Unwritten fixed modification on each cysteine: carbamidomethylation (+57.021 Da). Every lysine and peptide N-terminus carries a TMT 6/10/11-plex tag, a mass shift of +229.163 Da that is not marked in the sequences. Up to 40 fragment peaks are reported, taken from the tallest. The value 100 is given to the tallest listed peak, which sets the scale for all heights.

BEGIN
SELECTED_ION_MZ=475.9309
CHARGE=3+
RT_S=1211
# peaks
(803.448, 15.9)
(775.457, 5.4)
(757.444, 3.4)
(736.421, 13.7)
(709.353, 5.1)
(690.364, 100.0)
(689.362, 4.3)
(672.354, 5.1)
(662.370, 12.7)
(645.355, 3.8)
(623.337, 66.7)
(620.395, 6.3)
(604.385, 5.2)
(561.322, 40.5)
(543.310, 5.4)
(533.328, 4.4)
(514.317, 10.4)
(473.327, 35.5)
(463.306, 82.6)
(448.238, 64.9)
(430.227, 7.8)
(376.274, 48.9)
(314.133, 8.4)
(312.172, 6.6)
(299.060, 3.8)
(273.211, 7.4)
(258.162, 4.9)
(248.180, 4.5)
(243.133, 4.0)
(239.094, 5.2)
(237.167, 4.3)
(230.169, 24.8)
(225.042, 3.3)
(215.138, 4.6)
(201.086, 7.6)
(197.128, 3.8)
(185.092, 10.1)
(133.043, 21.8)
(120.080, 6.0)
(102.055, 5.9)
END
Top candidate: W[Dioxidation]IEICSK
Confidence: probable, 90%
Mods: dioxidation on W1; Theoretical neutral mass: 1424.7739 Da; Precursor mass error: -2.1 ppm; Bond coverage: 6 of 6; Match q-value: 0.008; Protein match: Citrate synthase (CTHT_0008530, G0S029); Residues: 466-472
Peaks accounted for: 376.274 y1 | 463.306 y2 | 623.337 y3 | 312.172 y3(2+) | 736.421 y4 | 448.238 b1 | 561.322 b2 | 690.364 b3 | 803.448 b4 | 543.310 b2-18 | 672.354 b3-18 | 533.328 a2 | 662.370 a3 | 775.457 a4 | 215.138 int(IE-28) | 243.133 int(IE) | 102.055 immonium E | 133.043 immonium C(cam) | 230.169 cleaved tag

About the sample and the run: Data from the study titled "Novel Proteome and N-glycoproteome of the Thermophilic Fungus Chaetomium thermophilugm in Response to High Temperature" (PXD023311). Sample source (organism): Thermochaetoides thermophila. The sample: strain: CGMCC 3.17990; material: mycelium; medium: CCM medium; time: 3 days growth; temperature: 30, 50 and 55 °C mixed in one TMT set; fraction: 8. Proteolysis: trypsin. For these measurements the instrument was Q Exactive Plus and fragmentation was done by HCD.